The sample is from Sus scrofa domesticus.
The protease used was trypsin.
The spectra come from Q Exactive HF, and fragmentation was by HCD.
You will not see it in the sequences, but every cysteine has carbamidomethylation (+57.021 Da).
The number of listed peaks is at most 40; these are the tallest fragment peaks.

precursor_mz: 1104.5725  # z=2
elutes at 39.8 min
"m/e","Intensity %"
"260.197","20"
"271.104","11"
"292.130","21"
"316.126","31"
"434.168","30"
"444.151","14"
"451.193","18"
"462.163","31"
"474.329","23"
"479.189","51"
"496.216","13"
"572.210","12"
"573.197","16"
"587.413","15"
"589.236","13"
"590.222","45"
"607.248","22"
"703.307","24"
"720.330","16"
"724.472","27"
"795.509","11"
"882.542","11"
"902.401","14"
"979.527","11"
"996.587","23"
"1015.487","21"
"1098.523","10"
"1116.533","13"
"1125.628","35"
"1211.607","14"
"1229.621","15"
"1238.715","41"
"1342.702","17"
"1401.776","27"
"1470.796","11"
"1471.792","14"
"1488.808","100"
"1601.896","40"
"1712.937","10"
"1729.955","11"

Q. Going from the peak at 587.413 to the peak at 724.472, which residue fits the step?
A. The gap equals 137.059 and corresponds to histidine (H), which has a residue mass of 137.059.

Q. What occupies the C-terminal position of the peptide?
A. Lysine, symbol K.

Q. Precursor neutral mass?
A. M = (m/z − 1.00728) × 2 = 2207.130 Da.

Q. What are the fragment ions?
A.
mz,ion
1488.808,y13+
479.189,b5+
590.222,b6-NH3+
1238.715,y11+
1601.896,y14+
1125.628,y10+
316.126,b4+
462.163,b5-NH3+
1401.776,y12+
724.472,y6+
703.307,b7-NH3+
996.587,y9+
474.329,y4+
607.248,b6+
292.130,YQ internal
260.197,y2+
451.193,a5+
720.330,b7+
587.413,y5+
1471.792,y13-NH3+
589.236,b6-H2O+
882.542,y8+
1729.955,y15+
795.509,y7+
1470.796,y13-H2O+
1712.937,y15-NH3+

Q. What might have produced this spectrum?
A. SGGNYQISYLENSAHLTILK
Confidence: 99%
Close rivals: none

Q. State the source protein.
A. Titin (A0A480SN35), residues 3662 to 3681; number of other genes with the same peptide: 4.

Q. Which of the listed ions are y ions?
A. y2, y4, y5, y6, y7, y8, y9, y10, y11, y12, y13, y14 and y15.

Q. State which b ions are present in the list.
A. b4, b5, b6 and b7.